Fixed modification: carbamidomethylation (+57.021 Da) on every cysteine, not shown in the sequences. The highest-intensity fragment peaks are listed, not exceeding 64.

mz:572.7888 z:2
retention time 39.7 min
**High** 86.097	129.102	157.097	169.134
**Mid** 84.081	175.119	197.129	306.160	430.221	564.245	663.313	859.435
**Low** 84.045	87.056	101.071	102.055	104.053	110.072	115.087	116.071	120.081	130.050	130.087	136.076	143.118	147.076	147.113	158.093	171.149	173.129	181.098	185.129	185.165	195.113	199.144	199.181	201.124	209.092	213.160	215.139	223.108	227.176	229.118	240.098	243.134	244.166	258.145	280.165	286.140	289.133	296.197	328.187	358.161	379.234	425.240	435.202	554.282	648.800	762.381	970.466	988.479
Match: [+43.0058]-IEPVVEEMR (prob. 90%)
Monoisotopic mass: 1143.5594 Da | Bonds covered: 8 of 8
Ion assignments:
ion	m/z
immonium E-H2O	84.045
immonium L/I	86.097
immonium E	102.055
immonium M	104.053
a1	129.102
b1	157.097
y1-NH3	158.093
int. PV-CO	169.134
int. VV-CO	171.149
y1	175.119
int. PV	197.129
int. VV	199.144
int. VE-CO	201.124
int. VE	229.118
a2	258.145
b2	286.140
y2-NH3	289.133
int. PVV	296.197
y2	306.160
int. VVE	328.187
int. VEE	358.161
int. EPVV	425.240
y7++	430.221
y3	435.202
int. PVVEE	554.282
y4	564.245
y5	663.313
y6	762.381
y7	859.435
y8	988.479

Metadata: Digestion was done with trypsin. Instrument: Q Exactive, HCD.